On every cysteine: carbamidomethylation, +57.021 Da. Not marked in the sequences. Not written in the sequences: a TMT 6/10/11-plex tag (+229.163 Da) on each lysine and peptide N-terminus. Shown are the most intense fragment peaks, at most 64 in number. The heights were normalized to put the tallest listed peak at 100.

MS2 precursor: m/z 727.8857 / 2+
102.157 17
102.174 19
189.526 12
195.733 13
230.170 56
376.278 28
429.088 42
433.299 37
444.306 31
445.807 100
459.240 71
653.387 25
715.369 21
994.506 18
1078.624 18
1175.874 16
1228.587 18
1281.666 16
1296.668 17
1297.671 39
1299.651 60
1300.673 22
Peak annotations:
230.17,cleaved tag
376.28,y1
433.30,y2
459.24,b3
653.39,y4
715.37,b5
ID: GGDQQSGYGK, confident
PTMs: only the fixed ones; Bond coverage: 5 of 9; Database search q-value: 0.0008; From protein: Isoform 3 of Heterogeneous nuclear ribonucleoprotein D0 (Hnrnpd, Q9JJ54-3); Location: 281-290; Protein's organism: Rattus norvegicus; Residues the ladder does not order: G1-D3, G7-Y8

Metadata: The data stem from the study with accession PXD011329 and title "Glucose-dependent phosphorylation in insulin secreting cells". The sample derives from Rattus norvegicus. Conditions of this sample: strain: INS-1E; material: cell lysate; medium: Krebs-Ringer bicarbonate HEPES buffer; multiplexed conditions: high glucose 16.7 mM and low glucose 2.5 mM at 5, 30 and 60 min. The proteins had been digested by trypsin. Data acquired on LTQ Orbitrap Elite.